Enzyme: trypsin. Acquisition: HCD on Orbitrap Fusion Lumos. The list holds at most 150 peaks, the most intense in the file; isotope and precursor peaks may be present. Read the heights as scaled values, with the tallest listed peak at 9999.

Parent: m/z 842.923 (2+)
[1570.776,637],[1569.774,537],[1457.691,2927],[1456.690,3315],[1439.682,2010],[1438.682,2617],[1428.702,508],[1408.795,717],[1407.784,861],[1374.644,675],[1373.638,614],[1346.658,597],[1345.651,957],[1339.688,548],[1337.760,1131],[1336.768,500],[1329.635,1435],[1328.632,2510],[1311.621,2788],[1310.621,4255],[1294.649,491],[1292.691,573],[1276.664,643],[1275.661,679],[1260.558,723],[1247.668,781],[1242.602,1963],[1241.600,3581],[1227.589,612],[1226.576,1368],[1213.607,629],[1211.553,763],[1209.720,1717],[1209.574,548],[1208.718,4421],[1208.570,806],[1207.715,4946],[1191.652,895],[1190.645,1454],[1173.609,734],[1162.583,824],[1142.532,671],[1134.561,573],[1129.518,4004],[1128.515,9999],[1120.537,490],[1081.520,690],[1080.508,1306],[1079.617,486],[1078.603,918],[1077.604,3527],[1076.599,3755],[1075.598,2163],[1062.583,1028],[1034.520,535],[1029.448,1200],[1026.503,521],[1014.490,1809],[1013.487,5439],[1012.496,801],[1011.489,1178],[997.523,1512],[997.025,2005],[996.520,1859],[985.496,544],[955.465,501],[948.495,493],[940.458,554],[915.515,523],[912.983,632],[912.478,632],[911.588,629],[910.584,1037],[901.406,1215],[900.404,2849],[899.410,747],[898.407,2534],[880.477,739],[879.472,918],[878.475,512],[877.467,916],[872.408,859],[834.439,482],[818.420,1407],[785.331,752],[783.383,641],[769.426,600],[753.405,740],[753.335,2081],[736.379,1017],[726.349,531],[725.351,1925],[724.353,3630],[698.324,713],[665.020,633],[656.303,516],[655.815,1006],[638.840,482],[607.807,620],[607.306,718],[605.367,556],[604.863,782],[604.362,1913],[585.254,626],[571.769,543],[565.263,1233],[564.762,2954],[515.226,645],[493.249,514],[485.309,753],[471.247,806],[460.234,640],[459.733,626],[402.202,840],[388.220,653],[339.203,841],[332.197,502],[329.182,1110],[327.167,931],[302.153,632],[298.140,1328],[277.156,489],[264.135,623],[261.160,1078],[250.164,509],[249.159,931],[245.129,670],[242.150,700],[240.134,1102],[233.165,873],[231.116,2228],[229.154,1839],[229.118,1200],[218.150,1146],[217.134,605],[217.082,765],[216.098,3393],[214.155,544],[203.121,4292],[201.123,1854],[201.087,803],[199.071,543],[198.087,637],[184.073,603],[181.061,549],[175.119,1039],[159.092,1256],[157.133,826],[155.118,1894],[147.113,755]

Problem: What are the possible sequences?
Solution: VMAEANHFIDLSQIP, 99%

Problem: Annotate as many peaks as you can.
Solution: y2 at 229.154 | b2 at 231.116 | b3 at 302.153 | b7 at 753.335 | b8 at 900.404 | b9 at 1013.487 | b10 at 1128.515 | b10++ at 564.762 | b11 at 1241.600 | b12 at 1328.632 | b13 at 1456.690 | b14 at 1569.774 | y3-H2O at 339.203 | b12-H2O at 1310.621 | b12-H2O++ at 655.815 | b12-NH3++ at 656.303 | b13-H2O at 1438.682 | a2 at 203.121 | a8 at 872.408 | a9 at 985.496 | a11 at 1213.607 | a13 at 1428.702 | internal LSQ at 329.182 | b10++ 13C at 565.263 | b8 13C at 901.406 | b9 13C at 1014.490 | b10 13C at 1129.518 | b11 13C at 1242.602 | b12-H2O 13C at 1311.621 | b12 13C at 1329.635 | b13-H2O 13C at 1439.682 | b13 13C at 1457.691 | b14 13C at 1570.776

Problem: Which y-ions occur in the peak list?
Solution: y2.

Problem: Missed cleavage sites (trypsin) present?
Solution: Count: 0.

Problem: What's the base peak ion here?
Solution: At m/z 1128.515: b10, corresponding to the first 10 residues (VMAEANHFID), charge 1+.

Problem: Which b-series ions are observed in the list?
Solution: b2, b3, b7, b8, b9, b10, b11, b12, b13 and b14.